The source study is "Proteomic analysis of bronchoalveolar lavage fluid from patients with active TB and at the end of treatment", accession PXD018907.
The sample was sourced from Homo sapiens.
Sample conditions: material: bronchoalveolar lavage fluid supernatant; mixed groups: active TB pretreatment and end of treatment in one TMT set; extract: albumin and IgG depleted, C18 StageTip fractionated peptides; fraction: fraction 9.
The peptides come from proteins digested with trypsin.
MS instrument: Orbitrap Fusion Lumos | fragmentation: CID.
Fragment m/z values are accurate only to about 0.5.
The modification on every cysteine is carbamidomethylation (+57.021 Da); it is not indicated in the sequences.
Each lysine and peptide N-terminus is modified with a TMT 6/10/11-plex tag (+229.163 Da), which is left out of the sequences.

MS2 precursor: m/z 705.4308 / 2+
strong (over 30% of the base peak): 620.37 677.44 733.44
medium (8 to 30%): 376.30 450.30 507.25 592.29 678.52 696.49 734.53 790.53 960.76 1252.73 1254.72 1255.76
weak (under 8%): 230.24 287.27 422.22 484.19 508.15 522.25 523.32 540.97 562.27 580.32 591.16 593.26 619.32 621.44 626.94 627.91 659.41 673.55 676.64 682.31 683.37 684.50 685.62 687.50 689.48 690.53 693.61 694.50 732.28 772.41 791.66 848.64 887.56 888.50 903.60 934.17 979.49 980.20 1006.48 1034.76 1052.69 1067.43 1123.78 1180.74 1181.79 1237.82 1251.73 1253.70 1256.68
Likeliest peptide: GYGILPGFK
Assignment confidence: 99%
Modifications: only the fixed ones
Theoretical neutral mass: 1408.8484 Da
Precursor mass error: -1.0 ppm
Cleavages seen: 8 of 8
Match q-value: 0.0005
Protein match: Adhesion G protein-coupled receptor F5 (ADGRF5, Q8IZF2)
Order taken from the database: none
Peak assignments: 376.30 = y1; 523.32 = y2; 580.32 = y3; 677.44 = y4; 790.53 = y5; 903.60 = y6; 960.76 = y7; 1123.78 = y8; 287.27 = b1; 450.30 = b2; 507.25 = b3; 620.37 = b4; 733.44 = b5; 887.56 = b7; 1034.76 = b8; 422.22 = a2; 592.29 = a4; 696.49 = p-H2O++; 508.15 = b3 isotope; 621.44 = b4 isotope; 678.52 = y4 isotope; 734.53 = b5 isotope; 791.66 = y5 isotope; 888.50 = b7 isotope